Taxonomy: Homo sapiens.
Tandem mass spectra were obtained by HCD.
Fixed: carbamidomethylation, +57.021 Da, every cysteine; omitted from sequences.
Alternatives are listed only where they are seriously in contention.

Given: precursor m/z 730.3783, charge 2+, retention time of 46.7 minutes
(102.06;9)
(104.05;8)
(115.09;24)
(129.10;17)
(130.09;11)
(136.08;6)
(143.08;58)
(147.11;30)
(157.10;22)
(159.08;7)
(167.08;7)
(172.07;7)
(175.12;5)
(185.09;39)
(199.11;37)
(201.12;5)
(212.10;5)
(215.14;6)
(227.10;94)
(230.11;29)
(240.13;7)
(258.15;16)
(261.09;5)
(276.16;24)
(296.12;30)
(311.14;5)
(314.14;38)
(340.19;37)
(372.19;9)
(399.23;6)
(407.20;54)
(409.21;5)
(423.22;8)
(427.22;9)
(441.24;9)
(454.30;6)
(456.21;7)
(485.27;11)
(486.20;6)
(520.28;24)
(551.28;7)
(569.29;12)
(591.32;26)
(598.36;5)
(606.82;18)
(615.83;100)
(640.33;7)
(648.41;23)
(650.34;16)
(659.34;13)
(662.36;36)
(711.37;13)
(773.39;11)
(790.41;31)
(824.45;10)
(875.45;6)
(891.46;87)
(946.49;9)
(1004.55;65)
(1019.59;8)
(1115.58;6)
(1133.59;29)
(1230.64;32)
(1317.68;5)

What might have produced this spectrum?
{"AASPELTQAAIMEK": "99%"}

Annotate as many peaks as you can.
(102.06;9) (imm(E))
(104.05;8) (imm(M))
(115.09;24) (a2)
(129.10;17) (y1-H2O)
(130.09;11) (y1-NH3)
(136.08;6) (n/a)
(143.08;58) (b2)
(147.11;30) (y1)
(157.10;22) (internal-SP-CO)
(159.08;7) (internal-AS)
(167.08;7) (internal-SP-H2O)
(172.07;7) (n/a)
(175.12;5) (n/a)
(185.09;39) (internal-SP)
(199.11;37) (internal-PE-CO)
(201.12;5) (n/a)
(212.10;5) (b3-H2O)
(215.14;6) (internal-LT)
(227.10;94) (internal-PE)
(230.11;29) (b3)
(240.13;7) (n/a)
(258.15;16) (y2-H2O)
(261.09;5) (internal-ME)
(276.16;24) (y2)
(296.12;30) (internal-SPE-H2O)
(311.14;5) (n/a)
(314.14;38) (internal-SPE)
(340.19;37) (internal-PEL)
(372.19;9) (internal-TQAA)
(399.23;6) (n/a)
(407.20;54) (y3)
(409.21;5) (n/a)
(423.22;8) (n/a)
(427.22;9) (internal-SPEL)
(441.24;9) (internal-PELT)
(454.30;6) (n/a)
(456.21;7) (b5)
(485.27;11) (n/a)
(486.20;6) (n/a)
(520.28;24) (y4)
(551.28;7) (b6-H2O)
(569.29;12) (b6)
(591.32;26) (y5)
(598.36;5) (n/a)
(606.82;18) (y11-H2O 2+)
(615.83;100) (y11 2+)
(640.33;7) (internal-PELTQA)
(648.41;23) (n/a)
(650.34;16) (y12-H2O 2+)
(659.34;13) (y12 2+)
(662.36;36) (y6)
(711.37;13) (n/a)
(773.39;11) (y7-NH3)
(790.41;31) (y7)
(824.45;10) (n/a)
(875.45;6) (n/a)
(891.46;87) (y8)
(946.49;9) (n/a)
(1004.55;65) (y9)
(1019.59;8) (n/a)
(1115.58;6) (y10-H2O)
(1133.59;29) (y10)
(1230.64;32) (y11)
(1317.68;5) (y12)